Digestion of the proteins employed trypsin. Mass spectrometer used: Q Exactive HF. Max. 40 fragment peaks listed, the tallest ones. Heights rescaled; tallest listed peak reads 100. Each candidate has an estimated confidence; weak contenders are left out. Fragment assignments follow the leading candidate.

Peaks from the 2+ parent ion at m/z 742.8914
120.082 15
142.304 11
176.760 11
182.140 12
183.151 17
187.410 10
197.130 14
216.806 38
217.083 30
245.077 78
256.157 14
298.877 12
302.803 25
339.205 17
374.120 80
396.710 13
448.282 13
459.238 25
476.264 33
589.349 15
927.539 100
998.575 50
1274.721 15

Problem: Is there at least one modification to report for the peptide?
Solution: None.

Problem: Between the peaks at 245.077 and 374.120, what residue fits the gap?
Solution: Taking the difference yields 129.043, in agreement with glutamate (E), residue mass 129.043.

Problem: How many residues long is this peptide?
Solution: Peptide length = 13 residues.

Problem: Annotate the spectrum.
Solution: 476.264 y4; 589.349 y5 +L; 927.539 y8 +PIQ; 998.575 y9 +A; 245.077 b2 +DE; 374.120 b3 +E; 459.238 y4-NH3; 217.083 a2; 339.205 int PIQ; 120.082 imm(F)

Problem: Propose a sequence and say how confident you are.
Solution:
1. DEEIAPIQLPGFR, firm, 99%

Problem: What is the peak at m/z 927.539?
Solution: Ion y8 is the peak at m/z 927.539: the last 8 residues (PIQLPGFR), charge 1+.

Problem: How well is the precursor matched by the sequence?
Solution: Calculated m/z: 742.8908; error: +0.8 ppm.